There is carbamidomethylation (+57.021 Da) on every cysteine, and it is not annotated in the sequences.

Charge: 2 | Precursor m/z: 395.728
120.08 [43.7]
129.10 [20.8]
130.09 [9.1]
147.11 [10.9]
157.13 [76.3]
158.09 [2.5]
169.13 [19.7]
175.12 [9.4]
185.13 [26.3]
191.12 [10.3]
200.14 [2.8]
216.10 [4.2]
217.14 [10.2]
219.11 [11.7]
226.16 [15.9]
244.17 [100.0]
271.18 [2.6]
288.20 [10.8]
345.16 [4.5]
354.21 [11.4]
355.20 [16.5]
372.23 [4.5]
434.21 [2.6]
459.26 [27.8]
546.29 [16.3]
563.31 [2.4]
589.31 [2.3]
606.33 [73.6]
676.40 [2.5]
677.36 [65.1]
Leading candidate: LAFSQPK - 0.99
Chemical formula: C37H59N9O10
Matched intensity: 86%
Observed mass: 789.441 Da
Ion assignments:
immonium F	120.08
y1-H2O	129.10
y1-NH3	130.09
y1	147.11
a2	157.13
b2	185.13
internal AF-CO	191.12
internal SQ	216.10
internal AF	219.11
y2-H2O	226.16
y2	244.17
y3-H2O	354.21
y3-NH3	355.20
y3	372.23
internal AFSQ	434.21
y4	459.26
y5	606.33
y6	677.36

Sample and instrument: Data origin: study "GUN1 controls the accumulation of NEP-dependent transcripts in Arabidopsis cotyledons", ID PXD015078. The specimen is from Arabidopsis thaliana. Recorded for this sample: strain: Col-0; genotype: wild type; material: seedlings (cotyledons); treatment: lincomycin; time: 6 days after sowing; extract: soluble protein fraction. Proteins were cut into peptides with trypsin. Note that the instrument was Q Exactive.